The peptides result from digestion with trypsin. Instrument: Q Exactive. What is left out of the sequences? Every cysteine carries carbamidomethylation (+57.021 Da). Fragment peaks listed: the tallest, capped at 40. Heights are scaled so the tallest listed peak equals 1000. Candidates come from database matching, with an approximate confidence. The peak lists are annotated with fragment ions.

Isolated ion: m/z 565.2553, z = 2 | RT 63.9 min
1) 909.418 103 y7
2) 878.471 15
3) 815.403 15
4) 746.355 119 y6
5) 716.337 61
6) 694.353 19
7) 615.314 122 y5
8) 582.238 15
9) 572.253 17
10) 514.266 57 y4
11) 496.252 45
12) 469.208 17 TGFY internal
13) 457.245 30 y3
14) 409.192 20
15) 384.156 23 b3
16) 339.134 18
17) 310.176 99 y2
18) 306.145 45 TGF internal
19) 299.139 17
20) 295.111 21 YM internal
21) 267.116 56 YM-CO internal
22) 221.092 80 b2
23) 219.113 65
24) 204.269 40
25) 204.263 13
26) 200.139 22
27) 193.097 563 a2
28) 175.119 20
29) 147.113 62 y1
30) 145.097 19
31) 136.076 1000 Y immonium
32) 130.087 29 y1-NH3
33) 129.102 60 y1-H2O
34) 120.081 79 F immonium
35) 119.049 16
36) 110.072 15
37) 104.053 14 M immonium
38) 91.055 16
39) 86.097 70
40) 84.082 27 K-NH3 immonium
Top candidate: GYYMTGFYK
How sure: 99%
Modifications: none
Chemical formula: C55H72N10O14S
Calculated monoisotopic mass: 1128.4950 Da
Precursor error: +0.9 ppm
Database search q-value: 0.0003